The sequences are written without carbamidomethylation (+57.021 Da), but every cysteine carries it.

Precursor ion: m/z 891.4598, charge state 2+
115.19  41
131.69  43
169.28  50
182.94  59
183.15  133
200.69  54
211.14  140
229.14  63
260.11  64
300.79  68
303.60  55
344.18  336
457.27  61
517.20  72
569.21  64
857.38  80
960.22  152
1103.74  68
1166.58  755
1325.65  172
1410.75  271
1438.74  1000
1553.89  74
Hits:
1. R(+10)LWDVSCDLLGLPID (confidence 0.60)
Peaks accounted for:
115.19  41 [unknown]
131.69  43 [unknown]
169.28  50 [unknown]
182.94  59 [unknown]
183.15  133 [int(LP-CO)]
200.69  54 [unknown]
211.14  140 [int(LP)]
229.14  63 [unknown]
260.11  64 [unknown]
300.79  68 [unknown]
303.60  55 [unknown]
344.18  336 [y3]
457.27  61 [y4]
517.20  72 [unknown]
569.21  64 [unknown]
857.38  80 [unknown]
960.22  152 [unknown]
1103.74  68 [unknown]
1166.58  755 [unknown]
1325.65  172 [b11]
1410.75  271 [a12]
1438.74  1000 [b12]
1553.89  74 [unknown]

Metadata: organism=Homo sapiens. The sample: strain: Jurkat T cells with heavy-labelled Raji B cells; material: PD-1-OST affinity-purified complexes from cell lysate; extract: Strep-Tactin affinity purification. Digestion: trypsin. The mass spectrometer used for acquisition was Orbitrap Fusion Lumos. Fragment m/z values are singly charged equivalents where a charge could be assigned, and as recorded otherwise.